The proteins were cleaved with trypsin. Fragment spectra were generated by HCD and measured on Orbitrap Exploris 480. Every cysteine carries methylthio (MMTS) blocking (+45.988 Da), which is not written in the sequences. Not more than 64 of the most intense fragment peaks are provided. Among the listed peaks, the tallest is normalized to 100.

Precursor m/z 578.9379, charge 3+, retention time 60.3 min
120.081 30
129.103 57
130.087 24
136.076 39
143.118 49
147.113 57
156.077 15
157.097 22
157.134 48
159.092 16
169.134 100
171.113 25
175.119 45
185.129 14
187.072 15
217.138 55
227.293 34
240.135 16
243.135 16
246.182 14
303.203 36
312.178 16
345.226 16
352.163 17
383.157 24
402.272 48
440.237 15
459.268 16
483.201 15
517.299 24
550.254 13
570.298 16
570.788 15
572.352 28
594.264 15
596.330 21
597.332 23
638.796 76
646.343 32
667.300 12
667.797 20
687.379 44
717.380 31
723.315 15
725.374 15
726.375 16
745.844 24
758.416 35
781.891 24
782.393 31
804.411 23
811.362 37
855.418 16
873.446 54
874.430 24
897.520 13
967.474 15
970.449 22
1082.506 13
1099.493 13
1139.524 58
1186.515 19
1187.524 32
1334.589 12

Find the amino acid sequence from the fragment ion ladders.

Precursor m/z 578.9379, charge 3+, neutral mass 1733.792 Da.

From the C-terminus, the y series, with water plus one proton (19.018) as its origin:
y1 147.113: +128.095 = K
y2 246.182: +99.069 = V
y3 303.203: +57.021 = G
y4 402.272: +99.069 = V
y5 517.299: +115.027 = D
y6 646.343: +129.044 = E
y7 717.380: +71.037 = A
y8 804.411: +87.031 = S
y9 967.474: +163.063 = Y
y10 1082.506: +115.032 = D
y11 1139.524: +57.018 = G
Going from the last y ion to the whole peptide (MH+): 595.28 = unidentified residues

Result: <595.28>GDYSAEDVGVK, incomplete where a mass is shown.

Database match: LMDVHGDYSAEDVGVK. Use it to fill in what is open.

- LMDVH: calculated 595.279, observed 595.28
The whole peptide comes to 1733.793 Da, against 1733.792 measured.

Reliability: very strong, 99%
Assignments:
mz,ion
147.113,y1
246.182,y2
303.203,y3
402.272,y4
517.299,y5
646.343,y6
717.380,y7
804.411,y8
967.474,y9
1082.506,y10
1139.524,y11
638.796,y12++
745.844,y14++
811.362,y15++
129.103,y1-H2O
130.087,y1-NH3
217.138,a2
352.163,internal DVH
483.201,internal MDVH
136.076,immonium Y